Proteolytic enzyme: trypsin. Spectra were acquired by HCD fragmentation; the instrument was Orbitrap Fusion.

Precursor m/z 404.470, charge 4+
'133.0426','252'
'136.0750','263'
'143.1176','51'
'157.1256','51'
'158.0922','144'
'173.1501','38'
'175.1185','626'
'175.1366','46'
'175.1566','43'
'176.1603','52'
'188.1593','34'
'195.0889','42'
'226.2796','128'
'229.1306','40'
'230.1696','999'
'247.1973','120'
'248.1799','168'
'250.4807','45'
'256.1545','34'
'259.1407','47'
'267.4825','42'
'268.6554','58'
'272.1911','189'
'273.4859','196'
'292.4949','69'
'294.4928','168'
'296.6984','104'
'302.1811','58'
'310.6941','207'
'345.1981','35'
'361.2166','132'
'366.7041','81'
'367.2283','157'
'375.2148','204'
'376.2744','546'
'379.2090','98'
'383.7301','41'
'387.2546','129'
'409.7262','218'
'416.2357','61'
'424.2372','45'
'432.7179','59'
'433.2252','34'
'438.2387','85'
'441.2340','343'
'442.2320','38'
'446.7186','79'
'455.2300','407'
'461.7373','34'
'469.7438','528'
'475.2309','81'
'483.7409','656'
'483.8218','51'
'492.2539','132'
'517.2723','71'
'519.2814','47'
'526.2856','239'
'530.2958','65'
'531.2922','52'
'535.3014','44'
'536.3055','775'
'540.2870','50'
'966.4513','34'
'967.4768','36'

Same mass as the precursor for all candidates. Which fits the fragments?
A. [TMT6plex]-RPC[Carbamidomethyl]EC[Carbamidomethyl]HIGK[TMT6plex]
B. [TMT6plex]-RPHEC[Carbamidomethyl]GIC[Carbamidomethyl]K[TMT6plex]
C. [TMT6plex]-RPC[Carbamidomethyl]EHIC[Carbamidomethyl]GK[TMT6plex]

Option B. Matched b and y ion counts: 1 for A, 9 for B and 2 for C.

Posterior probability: 99%
Ion assignments: 230.1696 whole tag, 536.3055 y2, 483.7409 b6 2+, 376.2744 y1, 455.2300 b5 2+, 133.0426 imm C(cam), 310.6941 b3 2+, 375.2148 b4 2+, 366.7041 b4-NH3 2+, 475.2309 b6-NH3 2+, 446.7186 b5-NH3 2+, 302.1811 b3-NH3 2+, 268.6554 y2 2+, 540.2870 b7 2+, 519.2814 y2-NH3, 250.4807 b4 3+, 345.1981 y4-NH3 2+